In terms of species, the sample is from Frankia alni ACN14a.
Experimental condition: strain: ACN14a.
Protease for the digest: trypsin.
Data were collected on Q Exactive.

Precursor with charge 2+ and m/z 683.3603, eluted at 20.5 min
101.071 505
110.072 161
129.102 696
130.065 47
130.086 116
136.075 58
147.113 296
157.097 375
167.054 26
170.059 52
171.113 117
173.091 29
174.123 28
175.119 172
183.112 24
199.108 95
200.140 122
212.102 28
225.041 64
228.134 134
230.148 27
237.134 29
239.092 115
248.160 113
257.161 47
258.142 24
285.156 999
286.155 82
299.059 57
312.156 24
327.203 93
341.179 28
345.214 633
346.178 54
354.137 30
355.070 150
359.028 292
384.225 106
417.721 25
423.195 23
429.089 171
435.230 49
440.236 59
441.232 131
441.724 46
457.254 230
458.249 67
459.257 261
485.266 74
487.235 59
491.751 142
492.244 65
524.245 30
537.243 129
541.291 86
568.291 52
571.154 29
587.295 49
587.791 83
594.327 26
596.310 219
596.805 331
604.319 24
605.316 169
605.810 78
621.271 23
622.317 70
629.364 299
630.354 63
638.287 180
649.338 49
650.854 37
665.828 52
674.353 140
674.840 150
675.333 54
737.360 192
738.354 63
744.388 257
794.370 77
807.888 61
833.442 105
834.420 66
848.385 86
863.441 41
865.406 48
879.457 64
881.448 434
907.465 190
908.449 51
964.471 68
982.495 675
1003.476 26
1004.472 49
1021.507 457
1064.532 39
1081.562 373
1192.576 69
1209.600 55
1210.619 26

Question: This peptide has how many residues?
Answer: Residue count: 13.

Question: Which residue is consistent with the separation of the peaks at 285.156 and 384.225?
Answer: The difference is 99.069, which corresponds to valine (V), residue mass 99.068.

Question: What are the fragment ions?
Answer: 147.113: y1 +K, 248.160: y2 +T, 345.214: y3 +P, 459.257: y4 +N, 629.364: y6 +GI, 744.388: y7 +D, 881.448: y8 +H, 441.232: y8^2, 982.495: y9 +T, 491.751: y9^2, 1081.562: y10 +V, 541.291: y10^2, 605.316: y11^2 +Q, 157.097: b2 +GV, 285.156: b3 +Q, 384.225: b4 +V, 737.360: b7 +THD, 907.465: b9 +GI, 1021.507: b10 +N, 130.086: y1-NH3, 230.148: y2-H2O, 327.203: y3-H2O, 863.441: y8-H2O, 1064.532: y10-NH3, 596.310: y11-H2O^2, 596.805: y11-NH3^2, 604.319: b6-H2O, 1004.472: b10-NH3, 129.102: a2, 257.161: a3, 674.353: p-H2O^2, 171.113: int GI, 199.108: int PT, 200.140: int VQ-CO, 212.102: int NP, 228.134: int VQ, 101.071: imm Q, 110.072: imm H

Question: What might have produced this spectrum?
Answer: GVQVTHDGINPTK
Estimated confidence: very high

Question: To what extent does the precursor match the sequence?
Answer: Theoretical m/z = 683.3597, thus error = +0.9 ppm.

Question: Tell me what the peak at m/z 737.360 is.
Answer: The m/z 737.360 peak is b7, meaning the first 7 residues (GVQVTHD), charge 1+.